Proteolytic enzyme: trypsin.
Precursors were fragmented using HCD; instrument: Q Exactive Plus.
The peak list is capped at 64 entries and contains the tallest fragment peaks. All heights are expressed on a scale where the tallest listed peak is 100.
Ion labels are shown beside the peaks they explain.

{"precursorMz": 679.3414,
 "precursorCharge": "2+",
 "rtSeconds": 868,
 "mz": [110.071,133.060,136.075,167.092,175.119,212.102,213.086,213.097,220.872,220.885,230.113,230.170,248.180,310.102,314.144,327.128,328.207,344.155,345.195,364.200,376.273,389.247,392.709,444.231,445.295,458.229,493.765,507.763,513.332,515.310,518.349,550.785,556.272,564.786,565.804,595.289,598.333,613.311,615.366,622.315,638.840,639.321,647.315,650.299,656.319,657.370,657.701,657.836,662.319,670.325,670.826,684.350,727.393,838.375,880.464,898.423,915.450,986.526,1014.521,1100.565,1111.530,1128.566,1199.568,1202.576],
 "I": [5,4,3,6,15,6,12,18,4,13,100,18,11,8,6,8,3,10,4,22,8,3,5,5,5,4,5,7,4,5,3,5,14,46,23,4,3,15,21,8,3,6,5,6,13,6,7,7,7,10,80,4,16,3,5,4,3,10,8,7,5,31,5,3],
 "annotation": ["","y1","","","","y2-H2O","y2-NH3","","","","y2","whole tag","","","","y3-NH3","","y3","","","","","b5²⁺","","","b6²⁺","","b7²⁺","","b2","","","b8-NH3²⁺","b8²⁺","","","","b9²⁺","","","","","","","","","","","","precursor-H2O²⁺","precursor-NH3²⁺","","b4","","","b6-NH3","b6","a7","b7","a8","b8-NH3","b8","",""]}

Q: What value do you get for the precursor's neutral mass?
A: First m/z − 1.00728, then × 2: 1356.668 Da.

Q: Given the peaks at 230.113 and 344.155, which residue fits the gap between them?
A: The spacing of 114.042 matches asparagine (N), whose residue mass is 114.043.

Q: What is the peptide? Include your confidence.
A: (tmt)-ERPDGMVNPN (95%)